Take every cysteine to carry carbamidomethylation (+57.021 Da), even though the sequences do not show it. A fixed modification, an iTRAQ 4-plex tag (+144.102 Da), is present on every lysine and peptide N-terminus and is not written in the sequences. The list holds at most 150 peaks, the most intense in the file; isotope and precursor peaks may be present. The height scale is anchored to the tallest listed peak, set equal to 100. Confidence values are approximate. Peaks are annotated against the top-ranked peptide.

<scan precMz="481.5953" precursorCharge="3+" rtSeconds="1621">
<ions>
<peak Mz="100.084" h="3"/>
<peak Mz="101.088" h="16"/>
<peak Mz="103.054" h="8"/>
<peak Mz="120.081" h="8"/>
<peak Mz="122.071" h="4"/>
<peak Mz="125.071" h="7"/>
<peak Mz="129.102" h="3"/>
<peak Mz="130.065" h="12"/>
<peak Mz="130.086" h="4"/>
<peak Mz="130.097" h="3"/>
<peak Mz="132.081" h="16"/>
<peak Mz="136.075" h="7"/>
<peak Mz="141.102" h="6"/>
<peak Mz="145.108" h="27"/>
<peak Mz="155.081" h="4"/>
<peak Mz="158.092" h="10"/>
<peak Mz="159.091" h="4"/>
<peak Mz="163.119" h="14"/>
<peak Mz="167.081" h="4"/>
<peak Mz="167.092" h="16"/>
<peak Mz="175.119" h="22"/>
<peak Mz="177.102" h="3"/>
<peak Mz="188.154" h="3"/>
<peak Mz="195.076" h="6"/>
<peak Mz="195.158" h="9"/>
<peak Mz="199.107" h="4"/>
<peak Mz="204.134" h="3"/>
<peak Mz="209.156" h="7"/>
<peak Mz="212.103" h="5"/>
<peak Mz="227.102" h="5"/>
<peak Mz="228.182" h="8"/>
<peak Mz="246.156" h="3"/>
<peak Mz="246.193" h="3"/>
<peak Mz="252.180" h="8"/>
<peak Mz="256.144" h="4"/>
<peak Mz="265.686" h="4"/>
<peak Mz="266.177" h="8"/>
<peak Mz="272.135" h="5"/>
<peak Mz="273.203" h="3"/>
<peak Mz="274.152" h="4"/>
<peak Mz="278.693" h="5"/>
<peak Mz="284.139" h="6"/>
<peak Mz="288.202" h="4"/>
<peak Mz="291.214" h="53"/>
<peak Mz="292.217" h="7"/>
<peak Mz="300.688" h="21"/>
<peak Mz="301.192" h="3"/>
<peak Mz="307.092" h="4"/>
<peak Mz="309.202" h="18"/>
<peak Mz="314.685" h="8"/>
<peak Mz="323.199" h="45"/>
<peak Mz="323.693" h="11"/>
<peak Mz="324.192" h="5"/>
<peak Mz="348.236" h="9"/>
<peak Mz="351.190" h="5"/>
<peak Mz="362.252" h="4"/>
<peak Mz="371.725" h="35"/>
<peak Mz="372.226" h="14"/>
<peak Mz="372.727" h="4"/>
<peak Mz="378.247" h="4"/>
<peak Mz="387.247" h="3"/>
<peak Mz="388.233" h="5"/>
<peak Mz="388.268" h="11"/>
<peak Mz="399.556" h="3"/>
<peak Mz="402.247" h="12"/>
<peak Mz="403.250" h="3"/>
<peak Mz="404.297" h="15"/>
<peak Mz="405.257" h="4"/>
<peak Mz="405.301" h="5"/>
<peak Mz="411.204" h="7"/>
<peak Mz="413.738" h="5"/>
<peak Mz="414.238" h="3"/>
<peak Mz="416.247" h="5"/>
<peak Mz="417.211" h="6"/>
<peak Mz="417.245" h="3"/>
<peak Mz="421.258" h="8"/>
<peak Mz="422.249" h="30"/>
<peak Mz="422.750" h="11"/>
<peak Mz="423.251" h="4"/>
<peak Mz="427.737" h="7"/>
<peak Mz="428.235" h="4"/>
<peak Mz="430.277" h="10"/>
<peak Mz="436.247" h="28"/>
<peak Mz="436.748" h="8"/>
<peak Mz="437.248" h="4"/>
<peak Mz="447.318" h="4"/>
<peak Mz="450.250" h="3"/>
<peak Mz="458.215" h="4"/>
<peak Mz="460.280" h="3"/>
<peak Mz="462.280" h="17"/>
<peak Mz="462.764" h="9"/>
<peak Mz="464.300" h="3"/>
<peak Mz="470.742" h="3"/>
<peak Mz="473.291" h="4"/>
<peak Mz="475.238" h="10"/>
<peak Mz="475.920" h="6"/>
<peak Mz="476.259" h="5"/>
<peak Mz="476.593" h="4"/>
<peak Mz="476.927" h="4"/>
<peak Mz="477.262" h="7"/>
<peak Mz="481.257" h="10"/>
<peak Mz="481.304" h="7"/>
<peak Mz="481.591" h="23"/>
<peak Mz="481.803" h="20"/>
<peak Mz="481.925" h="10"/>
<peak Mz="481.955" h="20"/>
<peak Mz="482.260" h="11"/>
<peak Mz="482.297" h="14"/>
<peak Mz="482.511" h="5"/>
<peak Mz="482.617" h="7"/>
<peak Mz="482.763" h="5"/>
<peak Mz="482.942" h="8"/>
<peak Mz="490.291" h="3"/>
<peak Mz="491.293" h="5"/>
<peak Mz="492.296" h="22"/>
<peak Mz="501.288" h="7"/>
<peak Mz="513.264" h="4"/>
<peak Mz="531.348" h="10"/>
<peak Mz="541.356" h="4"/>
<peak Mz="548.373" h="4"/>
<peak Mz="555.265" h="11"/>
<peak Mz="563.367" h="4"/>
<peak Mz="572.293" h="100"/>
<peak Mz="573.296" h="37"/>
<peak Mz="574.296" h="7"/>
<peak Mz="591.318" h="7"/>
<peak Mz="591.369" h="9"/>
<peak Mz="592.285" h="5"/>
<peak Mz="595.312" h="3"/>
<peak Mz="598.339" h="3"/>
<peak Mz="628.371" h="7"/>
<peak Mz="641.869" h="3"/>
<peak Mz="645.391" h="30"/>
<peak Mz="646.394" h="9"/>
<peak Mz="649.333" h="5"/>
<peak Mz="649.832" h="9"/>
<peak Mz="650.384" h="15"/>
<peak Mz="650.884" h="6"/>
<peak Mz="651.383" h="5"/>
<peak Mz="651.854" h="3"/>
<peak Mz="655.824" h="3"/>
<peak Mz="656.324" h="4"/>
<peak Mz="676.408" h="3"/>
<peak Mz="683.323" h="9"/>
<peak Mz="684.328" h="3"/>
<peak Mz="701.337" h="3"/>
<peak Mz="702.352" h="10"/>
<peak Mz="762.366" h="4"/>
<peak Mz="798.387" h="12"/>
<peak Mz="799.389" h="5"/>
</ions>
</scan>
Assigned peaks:
ion	m/z
y1+ +R	175.119
y3+ +WN	475.238
y4+ +P	572.293
y5+ +E	701.337
y6+ +P	798.387
b1++ +K	209.156
b2+ +N	531.348
b2++	266.177
b3+ +N	645.391
b3++	323.199
b4++ +P	371.725
b5++ +E	436.247
y1-NH3+	158.092
y2-NH3+	272.135
y3-NH3+	458.215
y4-NH3+	555.265
y5-H2O+	683.323
b3-NH3++	314.685
b5-NH3++	427.737
p-NH3+++	475.920
imm W	159.091
tag ion	145.108
b4++ iso1	372.226
b4++ iso2	372.727
b5-NH3++ iso1	428.235
b5++ iso1	436.748
b5++ iso2	437.248
p-NH3+++ iso1	476.259
p-NH3+++ iso2	476.593
p-NH3+++ iso3	476.927
y4+ iso1	573.296
y4+ iso2	574.296
b3+ iso1	646.394
y5-H2O+ iso1	684.328
y6+ iso1	799.389
Sequence: KNNPEPWNR (prob. 0.99)
PTMs: only the fixed ones
Molecular formula: C58[13C]6H99N19[15N]2O17
Calculated mass: 1441.7670 Da
Precursor error: -2.0 ppm
Explained intensity: 37%
Source protein: NADH dehydrogenase [ubiquinone] 1 alpha subcomplex subunit 4-like 2 (NDUFA4L2, Q9NRX3)
Residues: 53-61
Protein's organism: Homo sapiens
Order not fixed by the main ion series: W7-N8

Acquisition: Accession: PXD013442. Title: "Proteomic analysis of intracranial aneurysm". Species of origin: Homo sapiens. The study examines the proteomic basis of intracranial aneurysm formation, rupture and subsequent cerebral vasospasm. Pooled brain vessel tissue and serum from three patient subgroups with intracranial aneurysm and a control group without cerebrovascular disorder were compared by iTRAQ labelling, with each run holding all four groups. Sample conditions: material: brain vessel tissue; groups in itraq mix: control and three intracranial aneurysm subgroups (pooled). Digestion: trypsin. MS instrument: LTQ Orbitrap | fragmentation: HCD.